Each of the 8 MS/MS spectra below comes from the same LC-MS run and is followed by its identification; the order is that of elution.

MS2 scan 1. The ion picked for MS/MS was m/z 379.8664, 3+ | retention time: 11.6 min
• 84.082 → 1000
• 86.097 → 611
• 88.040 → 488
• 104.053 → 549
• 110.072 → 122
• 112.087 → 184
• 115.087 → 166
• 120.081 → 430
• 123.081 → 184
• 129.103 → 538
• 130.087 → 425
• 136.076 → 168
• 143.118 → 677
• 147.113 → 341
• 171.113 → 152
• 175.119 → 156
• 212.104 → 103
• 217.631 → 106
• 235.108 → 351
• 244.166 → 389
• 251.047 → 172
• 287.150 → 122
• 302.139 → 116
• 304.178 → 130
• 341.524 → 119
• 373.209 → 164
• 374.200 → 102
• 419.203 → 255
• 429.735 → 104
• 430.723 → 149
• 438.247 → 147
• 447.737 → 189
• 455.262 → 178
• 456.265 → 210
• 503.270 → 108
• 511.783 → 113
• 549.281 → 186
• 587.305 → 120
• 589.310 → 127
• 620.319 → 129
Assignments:
- 147.113: y1 +K
- 217.631: y3 2+ +RM
- 549.281: y4 +D
- 620.319: y5 +A
- 438.247: y7 2+ +RV
- 511.783: y8 2+ +F
- 341.524: y8 3+
- 419.203: b3 +DFR
- 589.310: b5 +VA
- 430.723: b7 2+ +DR
- 129.103: y1-H2O
- 130.087: y1-NH3
- 429.735: y7-NH3 2+
- 503.270: y8-NH3 2+
- 88.040: a1
- 235.108: a2
- 84.082: imm. K-NH3
- 104.053: imm. M
- 112.087: imm. R-NH3
- 120.081: imm. F
Proposed peptide: DFRVADRMK (confidence 0.99)
Formula: C48H80N16O14S
Calculated monoisotopic mass: 1136.5761 Da
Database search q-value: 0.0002

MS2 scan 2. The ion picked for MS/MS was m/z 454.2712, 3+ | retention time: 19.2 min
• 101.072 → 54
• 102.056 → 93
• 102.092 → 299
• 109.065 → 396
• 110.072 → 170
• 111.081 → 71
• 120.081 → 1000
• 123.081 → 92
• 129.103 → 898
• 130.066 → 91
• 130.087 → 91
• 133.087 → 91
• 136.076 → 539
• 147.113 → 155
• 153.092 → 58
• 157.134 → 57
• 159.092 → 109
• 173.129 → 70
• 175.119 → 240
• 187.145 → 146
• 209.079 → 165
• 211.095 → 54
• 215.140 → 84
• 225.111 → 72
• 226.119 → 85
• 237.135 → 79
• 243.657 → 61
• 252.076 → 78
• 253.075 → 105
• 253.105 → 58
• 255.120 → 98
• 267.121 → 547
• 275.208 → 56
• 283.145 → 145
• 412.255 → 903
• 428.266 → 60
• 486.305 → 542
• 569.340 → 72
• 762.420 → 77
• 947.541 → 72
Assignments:
- 175.119: y1 +R
- 486.305: y4 +PTL
- 243.657: y4 2+
- 947.541: y8
- 215.140: b2 +IT
- 762.420: b7
- 187.145: a2
- 136.076: imm. Y
Proposed peptide: ITAKYNALPTLR (confidence 0.90)
Formula: C62H105N17O17
Calculated monoisotopic mass: 1359.7874 Da
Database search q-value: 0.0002

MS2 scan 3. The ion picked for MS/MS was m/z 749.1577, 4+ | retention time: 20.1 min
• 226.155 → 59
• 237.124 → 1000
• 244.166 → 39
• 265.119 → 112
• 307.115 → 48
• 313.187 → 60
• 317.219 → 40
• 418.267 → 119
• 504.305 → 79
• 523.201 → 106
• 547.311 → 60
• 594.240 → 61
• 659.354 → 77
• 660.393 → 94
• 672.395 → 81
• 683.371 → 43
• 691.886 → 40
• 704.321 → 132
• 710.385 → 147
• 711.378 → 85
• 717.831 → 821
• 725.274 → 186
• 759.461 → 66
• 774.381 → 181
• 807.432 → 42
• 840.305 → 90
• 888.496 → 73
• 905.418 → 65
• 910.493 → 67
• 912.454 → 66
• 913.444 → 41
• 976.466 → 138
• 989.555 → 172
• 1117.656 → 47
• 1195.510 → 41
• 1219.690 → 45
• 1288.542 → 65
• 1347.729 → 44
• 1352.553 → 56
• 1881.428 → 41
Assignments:
- 317.219: y3 +GIK
- 418.267: y4 +T
- 547.311: y5 +E
- 660.393: y6 +L
- 759.461: y7 +V
- 888.496: y8 +E
- 989.555: y9 +T
- 1117.656: y10 +K
- 1347.729: y12 +ET
- 710.385: y19 3+
- 910.493: y24 3+
- 265.119: b2 +TY
- 237.124: a2
- 226.155: internal PK
- 504.305: internal PIHR
- 672.395: internal PIHRPA
Proposed peptide: TYPIHRPAPKLEDQETKTEVLETGIK (confidence 0.90)
Formula: C133H217N35O43
Calculated monoisotopic mass: 2992.5870 Da
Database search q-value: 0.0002

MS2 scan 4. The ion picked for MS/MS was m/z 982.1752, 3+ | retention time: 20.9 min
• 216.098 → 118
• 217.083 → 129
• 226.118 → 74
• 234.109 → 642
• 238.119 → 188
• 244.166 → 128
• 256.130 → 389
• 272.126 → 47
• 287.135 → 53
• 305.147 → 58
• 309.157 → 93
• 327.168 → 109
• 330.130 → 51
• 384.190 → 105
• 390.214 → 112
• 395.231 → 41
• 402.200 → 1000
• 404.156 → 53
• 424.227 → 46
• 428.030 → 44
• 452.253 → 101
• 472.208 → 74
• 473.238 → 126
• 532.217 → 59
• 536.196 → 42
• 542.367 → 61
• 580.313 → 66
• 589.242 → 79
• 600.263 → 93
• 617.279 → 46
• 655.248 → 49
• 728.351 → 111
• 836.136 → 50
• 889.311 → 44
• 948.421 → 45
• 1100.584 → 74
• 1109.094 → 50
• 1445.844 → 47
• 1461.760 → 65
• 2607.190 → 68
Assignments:
- 234.109: y2 +SQ
- 305.147: y3 +A
- 402.200: y4 +P
- 473.238: y5 +A
- 728.351: y8 +PAS
- 272.126: b3 +AAE
- 472.208: b5 +EA
- 600.263: b6 +Q
- 1109.094: b20 2+
- 216.098: y2-H2O
- 217.083: y2-NH3
- 287.135: y3-H2O
- 384.190: y4-H2O
- 1100.584: b20-NH3 2+
- 226.118: internal PQ
- 238.119: internal PAS-H2O
- 256.130: internal PAS
- 327.168: internal PASA
- 330.130: internal AEE
Proposed peptide: AAEEAQQQLIKRPQPEINATPASAPASQ (confidence 0.90)
Formula: C125H206N38O44
Calculated monoisotopic mass: 2943.5050 Da
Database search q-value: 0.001

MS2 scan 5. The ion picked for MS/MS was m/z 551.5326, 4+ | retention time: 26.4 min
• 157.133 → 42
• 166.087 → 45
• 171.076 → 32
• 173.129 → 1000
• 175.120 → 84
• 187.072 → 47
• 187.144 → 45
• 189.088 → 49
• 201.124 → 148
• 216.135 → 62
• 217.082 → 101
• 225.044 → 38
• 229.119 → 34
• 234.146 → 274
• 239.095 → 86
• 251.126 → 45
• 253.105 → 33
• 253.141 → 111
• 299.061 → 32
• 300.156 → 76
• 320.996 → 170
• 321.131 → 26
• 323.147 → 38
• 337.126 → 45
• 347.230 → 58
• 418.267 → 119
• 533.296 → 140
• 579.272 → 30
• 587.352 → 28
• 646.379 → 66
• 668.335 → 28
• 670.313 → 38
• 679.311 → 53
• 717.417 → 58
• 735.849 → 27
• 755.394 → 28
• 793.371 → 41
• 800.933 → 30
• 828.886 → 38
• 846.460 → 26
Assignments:
- 234.146: y2 +SK
- 347.230: y3 +L
- 418.267: y4 +A
- 533.296: y5 +D
- 646.379: y6 +L
- 717.417: y7 +A
- 846.460: y8 +E
- 800.933: y14 2+
- 668.335: y18 3+
- 201.124: b2 +SL
- 216.135: y2-H2O
- 173.129: a2
- 187.072: internal DA
- 189.088: internal TD-CO
- 217.082: internal TD
- 229.119: internal LD
- 300.156: internal ALD
Proposed peptide: SLTDADHRKFADEALDALSK (confidence 0.90)
Formula: C94H151N27O34
Calculated monoisotopic mass: 2202.0917 Da
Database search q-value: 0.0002

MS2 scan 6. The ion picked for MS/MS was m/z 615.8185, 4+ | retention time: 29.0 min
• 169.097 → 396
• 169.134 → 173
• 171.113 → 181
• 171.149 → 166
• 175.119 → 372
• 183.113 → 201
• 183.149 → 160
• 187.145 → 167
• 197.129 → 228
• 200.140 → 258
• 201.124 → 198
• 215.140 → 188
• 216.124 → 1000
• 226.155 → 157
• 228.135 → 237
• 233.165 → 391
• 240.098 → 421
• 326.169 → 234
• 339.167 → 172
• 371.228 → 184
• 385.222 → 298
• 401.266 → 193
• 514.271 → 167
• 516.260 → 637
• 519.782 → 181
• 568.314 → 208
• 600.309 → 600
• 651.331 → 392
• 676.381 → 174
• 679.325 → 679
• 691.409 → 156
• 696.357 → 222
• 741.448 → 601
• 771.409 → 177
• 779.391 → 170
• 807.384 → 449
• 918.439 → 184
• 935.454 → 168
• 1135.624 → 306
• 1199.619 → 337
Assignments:
- 514.271: y4
- 771.409: y6 +KE
- 918.439: y7 +M[Oxidation]
- 1199.619: y10 +PAL
- 600.309: y10 2+
- 385.222: b3 +LRD
- 516.260: b4 +M
- 679.325: b5 +Y
- 807.384: b6 +Q
- 935.454: b7 +Q
- 1135.624: y10-CH4SO
- 568.314: y10-CH4SO 2+
- 651.331: a5
- 779.391: a6
Proposed peptide: LRDMYQQQVVPALM[Oxidation]KEFGYK (confidence 0.90)
Formula: C111H174N28O31S2
Calculated monoisotopic mass: 2459.2341 Da
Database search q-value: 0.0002

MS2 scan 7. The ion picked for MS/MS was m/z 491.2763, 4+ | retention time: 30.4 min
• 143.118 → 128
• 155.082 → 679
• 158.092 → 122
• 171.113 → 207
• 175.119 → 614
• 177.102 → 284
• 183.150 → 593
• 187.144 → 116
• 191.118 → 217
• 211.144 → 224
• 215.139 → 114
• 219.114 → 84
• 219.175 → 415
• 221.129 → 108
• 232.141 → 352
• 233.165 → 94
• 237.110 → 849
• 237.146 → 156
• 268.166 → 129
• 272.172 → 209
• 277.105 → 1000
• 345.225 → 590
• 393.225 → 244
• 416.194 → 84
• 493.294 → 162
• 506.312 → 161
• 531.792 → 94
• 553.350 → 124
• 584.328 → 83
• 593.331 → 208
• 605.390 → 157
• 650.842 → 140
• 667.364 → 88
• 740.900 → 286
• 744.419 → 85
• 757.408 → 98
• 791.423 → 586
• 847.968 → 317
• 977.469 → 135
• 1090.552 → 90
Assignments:
- 175.119: y1 +R
- 232.141: y2 +G
- 345.225: y3 +L
- 667.364: y11 2+
- 740.900: y12 2+ +F
- 791.423: y13 2+ +T
- 847.968: y14 2+ +L
- 171.113: b2 +LG
- 268.166: b3 +P
- 158.092: y1-NH3
- 143.118: a2
Proposed peptide: LGPLTFGRKEEEIFLGR (confidence 0.99)
Formula: C90H144N24O25
Calculated monoisotopic mass: 1961.0734 Da
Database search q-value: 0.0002

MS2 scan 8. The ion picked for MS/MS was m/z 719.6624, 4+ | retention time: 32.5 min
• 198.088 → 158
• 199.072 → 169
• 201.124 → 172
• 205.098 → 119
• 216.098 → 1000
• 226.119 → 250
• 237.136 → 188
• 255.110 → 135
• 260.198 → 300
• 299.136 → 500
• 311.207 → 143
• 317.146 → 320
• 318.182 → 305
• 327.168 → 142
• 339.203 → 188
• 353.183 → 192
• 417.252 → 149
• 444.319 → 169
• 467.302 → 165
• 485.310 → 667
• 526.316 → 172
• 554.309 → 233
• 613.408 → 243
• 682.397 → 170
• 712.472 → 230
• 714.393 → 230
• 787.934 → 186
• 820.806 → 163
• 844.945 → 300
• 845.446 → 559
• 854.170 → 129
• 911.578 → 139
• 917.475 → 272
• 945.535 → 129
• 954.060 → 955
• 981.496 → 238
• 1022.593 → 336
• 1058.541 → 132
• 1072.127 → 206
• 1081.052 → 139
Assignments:
- 260.198: y2 +LK
- 444.319: y4 +AL
- 954.060: y17 2+
- 1022.593: y18 2+ +H
- 1072.127: y19 2+ +V
- 820.806: y22 3+ +GFI
- 216.098: b2 +TN
- 317.146: b3 +T
- 198.088: b2-H2O
- 199.072: b2-NH3
- 299.136: b3-H2O
- 201.124: internal TV
- 205.098: internal GF
- 237.136: internal VH
- 318.182: internal GFI
- 417.252: internal VGFI
Proposed peptide: TNTVGFIVHPEANRVQIKQAVEALLK (confidence 0.90)
Formula: C129H215N37O37
Calculated monoisotopic mass: 2874.6080 Da
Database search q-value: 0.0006

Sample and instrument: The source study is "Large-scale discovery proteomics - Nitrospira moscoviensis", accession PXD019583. The material is from Nitrospira moscoviensis. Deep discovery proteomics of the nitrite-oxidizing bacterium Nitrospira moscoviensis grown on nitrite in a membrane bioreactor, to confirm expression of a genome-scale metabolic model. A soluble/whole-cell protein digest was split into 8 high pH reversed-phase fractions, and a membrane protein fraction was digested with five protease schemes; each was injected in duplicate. Proteolysis: trypsin. These spectra were measured on Q Exactive.